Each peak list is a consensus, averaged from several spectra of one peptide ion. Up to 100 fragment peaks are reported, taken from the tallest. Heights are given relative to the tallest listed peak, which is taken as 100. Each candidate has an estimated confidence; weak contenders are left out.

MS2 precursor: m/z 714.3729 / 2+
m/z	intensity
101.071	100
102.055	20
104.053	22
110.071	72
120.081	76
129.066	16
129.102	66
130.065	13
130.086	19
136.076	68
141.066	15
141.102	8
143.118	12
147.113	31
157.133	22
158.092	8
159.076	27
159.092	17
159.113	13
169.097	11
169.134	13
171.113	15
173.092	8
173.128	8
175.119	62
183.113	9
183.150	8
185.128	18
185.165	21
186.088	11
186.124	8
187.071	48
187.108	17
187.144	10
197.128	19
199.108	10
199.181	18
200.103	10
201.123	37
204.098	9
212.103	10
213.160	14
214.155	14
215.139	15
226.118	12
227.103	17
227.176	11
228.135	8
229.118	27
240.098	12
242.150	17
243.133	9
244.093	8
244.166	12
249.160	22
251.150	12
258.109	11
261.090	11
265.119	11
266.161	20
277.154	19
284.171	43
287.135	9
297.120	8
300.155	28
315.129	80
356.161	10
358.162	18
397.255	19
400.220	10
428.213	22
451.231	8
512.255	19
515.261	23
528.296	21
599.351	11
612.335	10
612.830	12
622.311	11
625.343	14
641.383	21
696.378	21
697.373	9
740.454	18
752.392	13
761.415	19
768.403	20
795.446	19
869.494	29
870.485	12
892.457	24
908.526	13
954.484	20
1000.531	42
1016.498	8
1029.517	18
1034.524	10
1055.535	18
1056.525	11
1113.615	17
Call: GEQLMEVLMLHK
Confidence: 0.99
Modifications: none
Calculated mass: 1426.7312 Da
Matched intensity: 39%
Fragment annotation: 101.07 -> immonium Q | 315.13 -> b3 | 110.07 -> immonium H | 129.10 -> y1-H2O | 187.07 -> b2 | 284.17 -> y2 | 1000.53 -> y8 | 147.11 -> y1 | 869.49 -> y7 | 159.08 -> a2 | 104.05 -> immonium M | 428.21 -> b4 | 641.38 -> y5 | 528.30 -> y4 | 102.06 -> immonium E | 266.16 -> y2-H2O | 397.26 -> y3 | 130.09 -> y1-NH3 | 740.45 -> y6 | 1113.62 -> y9 | 612.83 -> y10-NH3(2+) | 870.49 -> y7 isotope | 612.34 -> y10-H2O(2+) | 400.22 -> a4 | 287.14 -> a3 | 297.12 -> b3-H2O

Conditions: Origin (species): Escherichia coli. The peptide ions were fragmented by HCD.